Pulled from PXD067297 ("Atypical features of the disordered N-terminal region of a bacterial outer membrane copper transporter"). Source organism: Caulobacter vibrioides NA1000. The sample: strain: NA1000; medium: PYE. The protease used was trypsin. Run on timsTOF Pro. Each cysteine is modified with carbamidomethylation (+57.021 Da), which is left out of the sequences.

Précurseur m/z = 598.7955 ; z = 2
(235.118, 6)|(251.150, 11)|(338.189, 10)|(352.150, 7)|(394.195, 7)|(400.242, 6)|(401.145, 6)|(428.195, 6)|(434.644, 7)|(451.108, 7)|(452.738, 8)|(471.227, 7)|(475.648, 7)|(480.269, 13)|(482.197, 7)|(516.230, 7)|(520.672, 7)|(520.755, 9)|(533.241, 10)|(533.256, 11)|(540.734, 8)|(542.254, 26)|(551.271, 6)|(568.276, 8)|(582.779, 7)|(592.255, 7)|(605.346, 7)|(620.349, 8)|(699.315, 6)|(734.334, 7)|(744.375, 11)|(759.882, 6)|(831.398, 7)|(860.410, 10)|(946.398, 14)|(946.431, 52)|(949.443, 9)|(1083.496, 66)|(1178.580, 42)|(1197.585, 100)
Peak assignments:
251.150: b2
338.189: b3
480.269: y4
533.241: y9-H2O++
542.254: y9++
699.315: b6-H2O
744.375: y6
946.431: y8
1083.496: y9
Putative peptide: LHSDYTPAHR
Assignment confidence: 0.98
PTMs: none | Mass error: +2.5 ppm | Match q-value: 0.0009 | Taxon: Caulobacter vibrioides | Observed mass: 1195.576 Da | Order not fixed by the main ion series: Y5-T6, P7-R10